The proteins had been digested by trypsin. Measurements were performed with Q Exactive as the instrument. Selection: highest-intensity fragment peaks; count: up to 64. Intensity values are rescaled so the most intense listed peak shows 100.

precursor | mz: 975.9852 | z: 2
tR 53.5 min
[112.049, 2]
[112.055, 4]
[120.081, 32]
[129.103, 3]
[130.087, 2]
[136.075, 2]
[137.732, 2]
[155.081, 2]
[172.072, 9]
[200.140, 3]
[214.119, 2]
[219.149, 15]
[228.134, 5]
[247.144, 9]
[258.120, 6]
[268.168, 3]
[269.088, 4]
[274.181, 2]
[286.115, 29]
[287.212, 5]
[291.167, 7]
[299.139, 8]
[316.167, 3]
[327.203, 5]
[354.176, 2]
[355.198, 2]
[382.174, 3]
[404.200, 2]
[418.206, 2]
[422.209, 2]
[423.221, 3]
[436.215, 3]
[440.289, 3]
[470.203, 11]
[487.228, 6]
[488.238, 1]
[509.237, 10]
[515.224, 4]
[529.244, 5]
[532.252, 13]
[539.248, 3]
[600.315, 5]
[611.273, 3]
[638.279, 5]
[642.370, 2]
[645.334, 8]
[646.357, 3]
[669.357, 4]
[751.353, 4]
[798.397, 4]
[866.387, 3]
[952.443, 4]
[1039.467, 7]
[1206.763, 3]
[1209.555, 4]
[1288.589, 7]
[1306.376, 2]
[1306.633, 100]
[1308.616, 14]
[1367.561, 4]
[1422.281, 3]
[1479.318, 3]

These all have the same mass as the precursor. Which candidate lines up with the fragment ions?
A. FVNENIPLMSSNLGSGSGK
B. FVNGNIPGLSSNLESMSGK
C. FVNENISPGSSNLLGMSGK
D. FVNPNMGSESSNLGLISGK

Answer: B
Matched b and y ions per candidate: 2 for A, 13 for B, 3 for C and 2 for D.

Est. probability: 99%
Assigned peaks: 291.17 [y3 +SGK], 422.21 [y4 +M], 509.24 [y5 +S], 638.28 [y6 +E], 751.35 [y7 +L], 952.44 [y9 +SN], 1039.47 [y10 +S], 1209.56 [y12 +GL], 1306.63 [y13 +P], 247.14 [b2 +FV], 418.21 [b4 +NG], 532.25 [b5 +N], 645.33 [b6 +I], 129.10 [y1-18], 130.09 [y1-17], 404.20 [y4-18], 515.22 [b5-17], 219.15 [a2], 155.08 [PG internal], 172.07 [NG internal], 200.14 [NI-28 internal], 214.12 [VN internal], 228.13 [NI internal], 286.12 [NGN internal], 355.20 [PGLS internal], 120.08 [immonium F]